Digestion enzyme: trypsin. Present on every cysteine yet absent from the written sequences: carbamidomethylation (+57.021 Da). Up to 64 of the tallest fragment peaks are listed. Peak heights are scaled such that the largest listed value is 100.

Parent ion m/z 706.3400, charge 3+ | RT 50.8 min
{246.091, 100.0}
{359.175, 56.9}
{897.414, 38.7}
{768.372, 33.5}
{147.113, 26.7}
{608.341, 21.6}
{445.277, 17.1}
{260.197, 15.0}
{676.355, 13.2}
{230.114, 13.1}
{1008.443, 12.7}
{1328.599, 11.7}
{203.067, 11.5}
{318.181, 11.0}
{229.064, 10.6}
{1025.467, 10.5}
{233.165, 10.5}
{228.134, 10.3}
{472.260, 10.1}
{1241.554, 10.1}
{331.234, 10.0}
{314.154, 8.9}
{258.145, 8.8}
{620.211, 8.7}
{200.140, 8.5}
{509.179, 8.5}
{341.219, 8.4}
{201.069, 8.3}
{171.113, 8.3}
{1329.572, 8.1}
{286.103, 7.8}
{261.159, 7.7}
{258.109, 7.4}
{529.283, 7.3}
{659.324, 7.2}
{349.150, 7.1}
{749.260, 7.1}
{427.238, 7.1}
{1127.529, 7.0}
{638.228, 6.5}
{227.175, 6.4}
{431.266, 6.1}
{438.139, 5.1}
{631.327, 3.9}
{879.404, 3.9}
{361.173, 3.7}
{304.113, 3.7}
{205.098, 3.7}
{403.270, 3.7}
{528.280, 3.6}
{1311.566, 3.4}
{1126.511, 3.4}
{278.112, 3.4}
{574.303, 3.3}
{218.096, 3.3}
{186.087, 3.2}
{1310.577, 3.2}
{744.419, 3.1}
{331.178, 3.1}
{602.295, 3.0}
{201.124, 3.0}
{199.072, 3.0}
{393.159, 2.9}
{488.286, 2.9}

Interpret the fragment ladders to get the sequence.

A precursor at m/z 706.3400 with charge 3+ means a neutral mass of 2115.998 Da.

With water plus a proton (19.018) as the starting point, the y ladder from the C-terminus reads:
y1 147.113: +128.095 = K
y2 260.197: +113.084 = L/I
y3 331.234: +71.037 = A
y4 445.277: +114.043 = N
y5 608.341: +163.064 = Y
y6 768.372: +160.031 = C(+57.02)
y7 897.414: +129.042 = E
y8 1025.467: +128.053 = Q
y9 1126.511: +101.044 = T
y10 1241.554: +115.043 = D
Mass difference, last y ion to MH+: 875.45 = an unresolved gap

In the b series, reading runs from the N-terminus and begins at a proton (1.007):
b2 246.091: +245.084 = a gap consistent with M + N
b3 359.175: +113.084 = L/I
b4 472.260: +113.085 = L/I
b6 676.355: +204.095 = a gap consistent with F + G

Between the cleavages of b 676.355 and y 1241.554, by the precursor mass: 200.10 = a gap consistent with L/I + S, or T + V

These steps get as far as [245.084]LL[204.095][200.10]DTQECYNALK, leaving the gaps open. Any L could be I.

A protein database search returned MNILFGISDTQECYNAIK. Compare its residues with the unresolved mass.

- MN: calculated 245.083, observed 245.084
- FG: calculated 204.090, observed 204.095
- IS: calculated 200.116, observed 200.10
Calculated mass 2115.997 Da; observed 2115.998 Da.

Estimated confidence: 99%
Annotated peaks: y1 147.11; internal-GI 171.11; internal-NA 186.09; internal-NI-CO 200.14; internal-IS 201.12; internal-SD 203.07; internal-FG 205.10; a2 218.10; internal-IL 227.18; internal-NI 228.13; b2-NH3 229.06; internal-TQ 230.11; internal-LF-CO 233.17; b2 246.09; internal-QE 258.11; internal-GIS 258.15; y2 260.20; internal-LF 261.16; internal-YN 278.11; internal-SDT-H2O 286.10; internal-SDT 304.11; internal-LFG 318.18; a3 331.18; y3 331.23; internal-NIL 341.22; internal-YNA 349.15; b3 359.18; internal-ILFG 431.27; y4 445.28; b4 472.26; internal-NILF 488.29; internal-CYNA 509.18; b5-NH3 602.30; y5 608.34; b6-NH3 659.32; b6 676.36; y6 768.37; y7-H2O 879.40; y7 897.41; y8-NH3 1008.44; y8 1025.47; y9 1126.51; y10 1241.55; y11-H2O 1310.58